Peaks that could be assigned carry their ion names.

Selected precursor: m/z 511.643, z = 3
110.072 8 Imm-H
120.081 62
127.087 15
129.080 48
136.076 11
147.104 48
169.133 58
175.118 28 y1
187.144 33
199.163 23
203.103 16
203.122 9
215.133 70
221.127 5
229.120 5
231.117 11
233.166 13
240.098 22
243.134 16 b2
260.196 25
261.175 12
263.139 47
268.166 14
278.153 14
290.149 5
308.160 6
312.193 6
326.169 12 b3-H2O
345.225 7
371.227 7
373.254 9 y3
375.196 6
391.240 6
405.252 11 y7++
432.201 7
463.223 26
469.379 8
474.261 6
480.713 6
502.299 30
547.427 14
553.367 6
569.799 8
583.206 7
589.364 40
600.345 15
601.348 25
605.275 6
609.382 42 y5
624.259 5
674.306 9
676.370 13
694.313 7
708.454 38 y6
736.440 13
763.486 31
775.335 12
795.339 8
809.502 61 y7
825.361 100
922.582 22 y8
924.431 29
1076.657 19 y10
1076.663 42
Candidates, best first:
1) EITIGPLTVVHVVR, 0.50
2) EITLGPLTVVHVVR, 0.50
Mass alone cannot separate the I and L versions.
Precursor neutral mass: 1531.907 Da

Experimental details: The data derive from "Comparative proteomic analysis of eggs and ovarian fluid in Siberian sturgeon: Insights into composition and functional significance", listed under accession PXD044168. The sample under study is from Acipenser baerii. The proteins had been digested by trypsin. For these measurements the instrument was Orbitrap Exploris 480.